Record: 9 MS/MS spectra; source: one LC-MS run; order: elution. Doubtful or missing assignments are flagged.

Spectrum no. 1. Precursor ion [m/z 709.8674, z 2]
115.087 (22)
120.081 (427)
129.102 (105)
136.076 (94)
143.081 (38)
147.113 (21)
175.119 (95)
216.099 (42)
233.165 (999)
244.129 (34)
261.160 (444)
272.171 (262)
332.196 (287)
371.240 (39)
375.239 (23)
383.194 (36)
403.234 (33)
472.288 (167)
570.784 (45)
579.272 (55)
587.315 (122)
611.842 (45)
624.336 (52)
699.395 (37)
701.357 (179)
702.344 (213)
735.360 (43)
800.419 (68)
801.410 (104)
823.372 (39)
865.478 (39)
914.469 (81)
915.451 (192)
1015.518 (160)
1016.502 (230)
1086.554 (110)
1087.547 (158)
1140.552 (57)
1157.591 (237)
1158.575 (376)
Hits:
  FIAATNVN[Deamidated]DTVPR [moderate]
  FIAATN[Deamidated]VNDTVPR [very low]
Fragment ions (top candidate):
ion	m/z
AA-CO internal	115.087
imm(F)	120.081
AA internal	143.081
y1	175.119
TN internal	216.099
a2	233.165
AAT internal	244.129
b2	261.160
y2	272.171
b3	332.196
y3	371.240
a4	375.239
b4	403.234
y4	472.288
y11-H2O²⁺	570.784
y5	587.315
prec-NH3²⁺	701.357
y6	702.344
y7	801.410
y8	915.451
y9	1016.502
y10	1087.547
y11	1158.575

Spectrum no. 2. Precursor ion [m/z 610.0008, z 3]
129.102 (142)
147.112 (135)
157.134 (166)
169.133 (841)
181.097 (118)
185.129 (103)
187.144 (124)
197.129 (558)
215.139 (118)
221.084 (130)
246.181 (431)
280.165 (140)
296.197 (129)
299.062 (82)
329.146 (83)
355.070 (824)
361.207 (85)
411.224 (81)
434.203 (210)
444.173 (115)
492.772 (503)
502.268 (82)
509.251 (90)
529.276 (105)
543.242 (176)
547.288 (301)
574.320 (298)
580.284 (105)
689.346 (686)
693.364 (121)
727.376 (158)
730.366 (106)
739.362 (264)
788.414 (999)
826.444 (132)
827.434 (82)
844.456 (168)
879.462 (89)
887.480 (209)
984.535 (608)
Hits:
  ITFNAPTVPVVN[Deamidated]NVDVK [high]
Fragment ions:
ion	m/z
y1-H2O	129.102
y1	147.112
a2	187.144
b2-H2O	197.129
b2	215.139
y2	246.181
VPV internal	296.197
VN[Deamidated]N internal	329.146
y3	361.207
PVVN[Deamidated] internal	411.224
TFNA internal	434.203
N[Deamidated]NVD internal	444.173
y9²⁺	492.772
b5-H2O	529.276
b5	547.288
y5	574.320
y6	689.346
b7-H2O	727.376
y7	788.414
b8-H2O	826.444
b8-NH3	827.434
b8	844.456
y8	887.480
y9	984.535

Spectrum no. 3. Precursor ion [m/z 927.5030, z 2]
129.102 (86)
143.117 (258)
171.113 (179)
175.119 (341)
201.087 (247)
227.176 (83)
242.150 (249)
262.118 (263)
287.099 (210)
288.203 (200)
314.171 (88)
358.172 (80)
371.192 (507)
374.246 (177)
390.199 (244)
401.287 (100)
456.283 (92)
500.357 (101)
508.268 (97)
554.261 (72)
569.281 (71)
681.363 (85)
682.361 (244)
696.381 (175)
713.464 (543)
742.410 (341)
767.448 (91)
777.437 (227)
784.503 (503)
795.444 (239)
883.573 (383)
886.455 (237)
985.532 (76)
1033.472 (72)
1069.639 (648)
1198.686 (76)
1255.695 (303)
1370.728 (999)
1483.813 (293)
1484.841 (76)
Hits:
  GIAELN[Deamidated]GEGEVAGGVVILR [very high]
Fragment ions:
ion	m/z
a2	143.117
b2	171.113
y1	175.119
AE internal	201.087
IL internal	227.176
b3	242.150
y2	288.203
IAE internal	314.171
b4	371.192
y3	401.287
y4	500.357
y7	713.464
y15²⁺	742.410
y8	784.503
y9	883.573
y11	1069.639
y12	1198.686
y13	1255.695
y14	1370.728
y15	1483.813

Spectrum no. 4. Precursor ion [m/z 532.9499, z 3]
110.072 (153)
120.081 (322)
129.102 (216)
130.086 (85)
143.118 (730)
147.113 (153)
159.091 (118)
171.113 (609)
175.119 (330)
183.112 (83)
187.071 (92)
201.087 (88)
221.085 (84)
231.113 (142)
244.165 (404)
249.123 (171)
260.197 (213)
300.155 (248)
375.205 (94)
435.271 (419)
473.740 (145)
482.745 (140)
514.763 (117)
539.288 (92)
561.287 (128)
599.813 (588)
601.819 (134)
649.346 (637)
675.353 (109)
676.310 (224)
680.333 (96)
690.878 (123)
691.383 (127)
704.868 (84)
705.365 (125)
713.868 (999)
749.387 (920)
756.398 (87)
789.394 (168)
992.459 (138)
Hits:
  VAEVGITGLNADFLR with a sodium ion in place of a proton (+21.982 Da) (unlocalised) [high]
Fragment ions:
ion	m/z
imm(F)	120.081
a2	143.118
b2	171.113
y1	175.119
AE internal	201.087
b3	300.155
y3	435.271
y9²⁺	514.763
y11²⁺	599.813
y12²⁺	649.346
y13-H2O²⁺	704.868
y13-H2O²⁺ M+1	705.365
y13²⁺	713.868
y14²⁺	749.387

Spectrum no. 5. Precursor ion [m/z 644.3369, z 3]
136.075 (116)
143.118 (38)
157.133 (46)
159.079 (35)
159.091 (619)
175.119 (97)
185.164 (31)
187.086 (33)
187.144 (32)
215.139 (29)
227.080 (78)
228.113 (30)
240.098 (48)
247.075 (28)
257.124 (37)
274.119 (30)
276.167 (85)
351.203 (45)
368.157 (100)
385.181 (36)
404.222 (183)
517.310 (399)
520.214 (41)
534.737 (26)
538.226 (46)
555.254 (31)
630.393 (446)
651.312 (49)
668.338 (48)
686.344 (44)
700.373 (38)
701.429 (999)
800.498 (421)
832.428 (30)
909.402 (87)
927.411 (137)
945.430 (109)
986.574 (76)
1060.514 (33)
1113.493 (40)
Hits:
  QQQSTLN[Deamidated]GSWVALLQTR [high]
Fragment ions:
ion	m/z
imm(W)	159.091
y1	175.119
TL-CO internal	187.144
TL internal	215.139
b2-NH3	240.098
b2	257.124
SW internal	274.119
y2	276.167
b3-NH3	368.157
b3	385.181
y3	404.222
y4	517.310
b5-H2O	555.254
y5	630.393
b6-H2O	668.338
b6	686.344
y6	701.429
y7	800.498
b9-H2O	927.411
b9	945.430
y8	986.574
b10-H2O	1113.493

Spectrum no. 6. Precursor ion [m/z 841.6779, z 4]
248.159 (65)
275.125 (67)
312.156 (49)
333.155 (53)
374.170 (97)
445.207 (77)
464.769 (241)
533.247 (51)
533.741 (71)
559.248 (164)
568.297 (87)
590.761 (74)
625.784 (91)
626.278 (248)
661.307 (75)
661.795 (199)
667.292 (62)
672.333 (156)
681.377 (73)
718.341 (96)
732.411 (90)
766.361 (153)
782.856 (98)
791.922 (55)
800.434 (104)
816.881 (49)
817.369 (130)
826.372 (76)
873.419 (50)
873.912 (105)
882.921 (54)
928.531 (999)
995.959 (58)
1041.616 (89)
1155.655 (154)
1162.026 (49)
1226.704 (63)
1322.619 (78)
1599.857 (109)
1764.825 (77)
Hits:
  HHQTYVNNAN[Deamidated]AALESLPEFANLPVEELITK [low]
  HHQTYVN[Deamidated]NANAALESLPEFANLPVEELITK [very low]
  HHQTYVNN[Deamidated]ANAALESLPEFANLPVEELITK [very low]
Fragment ions (top candidate):
ion	m/z
y2	248.159
b2	275.125
FAN internal	333.155
PEF internal	374.170
PEFA internal	445.207
y8²⁺	464.769
b9²⁺	533.247
PEFAN internal	559.248
PVEEL internal	568.297
b10²⁺	590.761
b11²⁺	626.278
b12²⁺	661.795
b5	667.292
PEFANL internal	672.333
PVEELI internal	681.377
b13²⁺	718.341
y6	732.411
b6	766.361
b14²⁺	782.856
y14-NH3²⁺	791.922
y14²⁺	800.434
b15-H2O²⁺	817.369
b15²⁺	826.372
b16-H2O²⁺	873.912
b16²⁺	882.921
y8	928.531
b18²⁺	995.959
y9	1041.616
y10	1155.655
b21²⁺	1162.026
y11	1226.704
y14	1599.857
b16	1764.825

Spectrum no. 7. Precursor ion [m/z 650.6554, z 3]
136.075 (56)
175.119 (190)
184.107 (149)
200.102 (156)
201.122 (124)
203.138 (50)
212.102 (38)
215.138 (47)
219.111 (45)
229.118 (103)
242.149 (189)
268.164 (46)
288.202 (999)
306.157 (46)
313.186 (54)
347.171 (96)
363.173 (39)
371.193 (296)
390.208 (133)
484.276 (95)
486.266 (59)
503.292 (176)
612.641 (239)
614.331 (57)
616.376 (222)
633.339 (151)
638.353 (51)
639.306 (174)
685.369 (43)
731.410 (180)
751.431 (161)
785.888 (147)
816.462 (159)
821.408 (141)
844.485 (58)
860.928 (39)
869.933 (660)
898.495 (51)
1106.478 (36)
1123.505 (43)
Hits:
  NPPAGEEEFLLDLLTNR + a sodium ion in place of a proton (+21.982 Da) (site open) [high]
Fragment ions:
ion	m/z
y1	175.119
a2	184.107
b2	212.102
b4-NH3	363.173
y3	390.208
y4-NH3	486.266
y4	503.292
y16³⁺	612.641
y5	616.376
y6	731.410
y13²⁺	785.888
y14²⁺	821.408
y7	844.485
y15-H2O²⁺	860.928
y15²⁺	869.933
b10	1106.478

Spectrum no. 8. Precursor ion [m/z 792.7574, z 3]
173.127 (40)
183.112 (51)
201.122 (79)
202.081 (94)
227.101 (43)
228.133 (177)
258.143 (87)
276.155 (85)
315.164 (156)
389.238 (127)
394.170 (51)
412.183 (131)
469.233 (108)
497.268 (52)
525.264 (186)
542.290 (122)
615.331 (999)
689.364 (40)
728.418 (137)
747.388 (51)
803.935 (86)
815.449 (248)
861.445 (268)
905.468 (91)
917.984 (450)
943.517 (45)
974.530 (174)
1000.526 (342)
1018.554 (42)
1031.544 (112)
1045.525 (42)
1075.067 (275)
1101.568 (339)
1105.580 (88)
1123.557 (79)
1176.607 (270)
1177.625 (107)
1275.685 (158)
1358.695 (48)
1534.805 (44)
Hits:
  AGVSNLLDILSAVTGQSIPELEK, carrying a sodium ion in place of a proton (+21.982 Da) at an undetermined site [high]
Fragment ions:
ion	m/z
LS-CO internal	173.127
LS-H2O internal	183.112
LS internal	201.122
SN internal	202.081
PE internal	227.101
b3	228.133
y2-H2O	258.143
y2	276.155
b4	315.164
y3	389.238
b5-NH3	412.183
b6-NH3	525.264
b6	542.290
y5	615.331
y6	728.418
y7	815.449
y16²⁺	861.445
b9	905.468
y17²⁺	917.984
y8	943.517
y18²⁺	974.530
y9	1000.526
b10	1018.554
y19²⁺	1031.544
y20²⁺	1075.067
y10	1101.568
b11	1105.580
b12	1176.607
b13	1275.685
y13	1358.695

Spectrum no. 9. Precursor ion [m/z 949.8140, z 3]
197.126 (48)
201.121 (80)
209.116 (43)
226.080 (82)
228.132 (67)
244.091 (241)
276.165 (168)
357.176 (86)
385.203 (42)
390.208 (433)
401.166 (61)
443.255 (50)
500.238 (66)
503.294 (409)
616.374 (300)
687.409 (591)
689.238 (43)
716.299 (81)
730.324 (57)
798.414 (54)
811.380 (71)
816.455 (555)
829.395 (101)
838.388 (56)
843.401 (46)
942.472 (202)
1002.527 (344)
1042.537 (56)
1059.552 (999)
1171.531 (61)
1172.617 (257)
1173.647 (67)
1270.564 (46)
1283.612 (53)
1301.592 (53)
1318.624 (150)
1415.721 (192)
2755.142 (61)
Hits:
  VDGLDSELLNDFINELGWEALLNTR as its M+1 isotope [very high]
Fragment ions:
ion	m/z
NE-H2O internal	226.080
LN internal	228.132
NE internal	244.091
y2	276.165
INE internal	357.176
b4	385.203
y3	390.208
DGLD internal	401.166
b5	500.238
y4	503.294
y5	616.374
y6	687.409
b7	716.299
b8-H2O	811.380
y7	816.455
b8	829.395
b9	942.472
y8	1002.527
y9-NH3	1042.537
y9	1059.552
b11	1171.531
y10	1172.617
b12-NH3	1301.592
b12	1318.624
y12	1415.721

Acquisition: The analysed material came from Escherichia coli. Benchmark for protein-based stable isotope probing (Protein-SIP) algorithms. Escherichia coli was grown to near-complete labeling on M9 glucose in which 1% or 10% of the glucose was single-carbon (13C2) or fully labeled (13C1-6) 13C glucose, in triplicate cultures. Labeled cells were then mixed with unlabeled cells at fixed ratios (50% to 99% unlabeled) to test quantification of partial labeling. Digestion of the proteins employed trypsin. Instrument: Q Exactive Plus; fragmentation: HCD.